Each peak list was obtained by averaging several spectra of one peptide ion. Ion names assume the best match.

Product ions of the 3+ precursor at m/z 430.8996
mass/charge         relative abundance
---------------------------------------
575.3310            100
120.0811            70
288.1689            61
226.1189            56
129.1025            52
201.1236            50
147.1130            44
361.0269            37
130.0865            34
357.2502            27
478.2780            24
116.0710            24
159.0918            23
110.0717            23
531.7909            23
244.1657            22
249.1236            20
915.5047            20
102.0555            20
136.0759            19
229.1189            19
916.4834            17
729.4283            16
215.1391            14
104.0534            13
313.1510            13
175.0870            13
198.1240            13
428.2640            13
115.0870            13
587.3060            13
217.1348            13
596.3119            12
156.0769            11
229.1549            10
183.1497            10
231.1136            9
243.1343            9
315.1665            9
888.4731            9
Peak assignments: 147.1130 (y1+ +K) | 357.2502 (y3+ +PL) | 729.4283 (y6+ +DRT) | 915.5047 (y7+ +W) | 531.7909 (y8++ +F) | 596.3119 (y9++ +E) | 229.1189 (b2+ +VE) | 129.1025 (y1-H2O+) | 130.0865 (y1-NH3+) | 587.3060 (y9-H2O++) | 201.1236 (a2+) | 102.0555 (imm. E) | 120.0811 (imm. F) | 159.0918 (imm. W)
Call: VEFWDRTPLK (confident)
Chemical formula: C61H91N15O16
Calculated mass: 1289.6768 Da
Residues whose order the peaks leave open: D5-T7, P8-L9

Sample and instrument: Sample source (organism): Escherichia coli. Fragmentation method: HCD.